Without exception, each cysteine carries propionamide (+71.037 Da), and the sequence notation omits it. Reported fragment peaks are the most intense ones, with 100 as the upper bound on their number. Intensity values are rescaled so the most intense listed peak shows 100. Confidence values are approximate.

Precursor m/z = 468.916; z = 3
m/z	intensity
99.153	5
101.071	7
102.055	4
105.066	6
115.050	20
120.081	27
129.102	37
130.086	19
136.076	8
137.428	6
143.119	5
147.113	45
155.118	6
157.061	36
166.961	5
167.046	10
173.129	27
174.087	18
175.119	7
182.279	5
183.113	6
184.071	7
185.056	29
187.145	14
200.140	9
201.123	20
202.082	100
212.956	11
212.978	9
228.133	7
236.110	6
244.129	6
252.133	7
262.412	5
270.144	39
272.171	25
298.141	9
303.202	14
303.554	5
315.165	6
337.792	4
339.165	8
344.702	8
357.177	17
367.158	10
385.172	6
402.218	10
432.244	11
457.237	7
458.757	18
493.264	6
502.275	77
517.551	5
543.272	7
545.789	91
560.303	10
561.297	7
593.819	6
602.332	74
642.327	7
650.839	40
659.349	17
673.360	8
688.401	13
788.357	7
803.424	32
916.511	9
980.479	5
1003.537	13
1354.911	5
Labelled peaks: y1 at 147.113; y3 at 303.202; y4 at 432.244; y5 at 560.303; y6 at 688.401; y6^2 at 344.702; y7 at 803.424; y7^2 at 402.218; y8 at 916.511; y8^2 at 458.757; y9 at 1003.537; y9^2 at 502.275; y10^2 at 545.789; y11^2 at 602.332; y12^2 at 659.349; b2 at 202.082; b3 at 315.165; y1-18 at 129.102; y1-17 at 130.086; y5-17 at 543.272; y9-18^2 at 493.264; y11-17^2 at 593.819; y12-17^2 at 650.839; b2-18 at 184.071; b2-17 at 185.056; b3-17 at 298.141; b4-17 at 385.172; a2 at 174.087; int. LS-28 at 173.129; int. LS-18 at 183.113; int. NL-28 at 200.140; int. LS at 201.123; int. NL at 228.133; int. DK at 244.129; imm Q at 101.071; imm E at 102.055
Best candidate: SNLSSLDKQEGVK, probability 99%
Formula: C58H101N17O23
Theoretical neutral mass: 1403.7256 Da
Bond coverage: 11 of 12
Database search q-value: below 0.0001
From protein: Gamma-glutamylcyclotransferase (GGCT, Q32LE4)
Protein positions: 89-101
Organism: Bos taurus
Stretches of unproven order: G11-V12

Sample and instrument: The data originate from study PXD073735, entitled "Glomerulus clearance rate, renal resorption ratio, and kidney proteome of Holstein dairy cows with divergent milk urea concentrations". Species: Bos taurus. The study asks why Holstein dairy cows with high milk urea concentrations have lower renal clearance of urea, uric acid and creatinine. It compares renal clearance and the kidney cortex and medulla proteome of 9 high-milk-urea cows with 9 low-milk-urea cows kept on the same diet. Conditions of this sample: strain: German Holstein; material: kidney cortex and medulla; medium: total mixed ration, 15% crude protein. The protein sample was treated with trypsin for digestion. Mass spectrometer: Q Exactive HF.